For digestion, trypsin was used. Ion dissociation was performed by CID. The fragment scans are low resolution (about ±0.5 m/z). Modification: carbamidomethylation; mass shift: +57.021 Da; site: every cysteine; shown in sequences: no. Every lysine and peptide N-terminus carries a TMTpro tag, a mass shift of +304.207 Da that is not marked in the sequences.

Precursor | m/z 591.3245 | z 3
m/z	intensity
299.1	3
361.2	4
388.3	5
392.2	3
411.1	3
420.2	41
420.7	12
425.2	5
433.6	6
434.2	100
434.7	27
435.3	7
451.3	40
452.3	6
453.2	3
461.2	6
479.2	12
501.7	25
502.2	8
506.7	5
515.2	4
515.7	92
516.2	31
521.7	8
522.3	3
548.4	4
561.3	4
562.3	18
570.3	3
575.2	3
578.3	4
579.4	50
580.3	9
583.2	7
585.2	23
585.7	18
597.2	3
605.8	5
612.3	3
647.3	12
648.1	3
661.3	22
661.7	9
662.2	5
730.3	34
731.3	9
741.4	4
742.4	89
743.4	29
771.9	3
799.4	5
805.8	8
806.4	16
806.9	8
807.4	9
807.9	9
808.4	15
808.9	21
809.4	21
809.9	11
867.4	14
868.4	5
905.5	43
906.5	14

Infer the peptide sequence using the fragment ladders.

The uncharged mass of the precursor at m/z 591.3245 (3+) is 1770.952 Da.

Here is the y series, read from the C-terminus and starting from water plus a proton (19.018):
y1 451.3: +432.3 = K(+304.21)
y2 579.4: +128.1 = Q
y3 742.4: +163.0 = Y
y4 905.5: +163.1 = Y
Final y -> MH+: 866.5 = an open gap

Reading the b ions from the N-terminus, with a proton (1.007) as the start:
b1 392.2: +391.2 = S with the terminal +304.21
b2 479.2: +87.0 = S
b ion 730.3: +251.1 = a gap that may be H + N (this step gives no order)
b ion 867.4: +137.1 = H

These singly charged ions give only part of the sequence: SS<251.1>HYYQK.

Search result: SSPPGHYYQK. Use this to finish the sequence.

PPG weighs 251.127, for the gap of 251.1.
Its calculated mass is 1770.955 Da, and the precursor gives 1770.952.

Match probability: 99%
Identified fragments: 451.3: y1 +K, 579.4: y2 +Q, 742.4: y3 +Y, 905.5: y4 +Y, 521.7: y5^2 +H, 647.3: y8^2 +PPG, 392.2: b1 +S, 479.2: b2 +S, 730.3: b5 +PPG, 867.4: b6 +H, 434.2: b6^2, 515.7: b7^2 +Y, 661.3: b9^2 +YQ, 561.3: y2-18, 562.3: y2-17, 461.2: b2-18, 548.4: a3, 585.7: p-18^3, 452.3: y1 isotope, 580.3: y2 isotope, 731.3: b5 isotope, 743.4: y3 isotope, 868.4: b6 isotope, 906.5: y4 isotope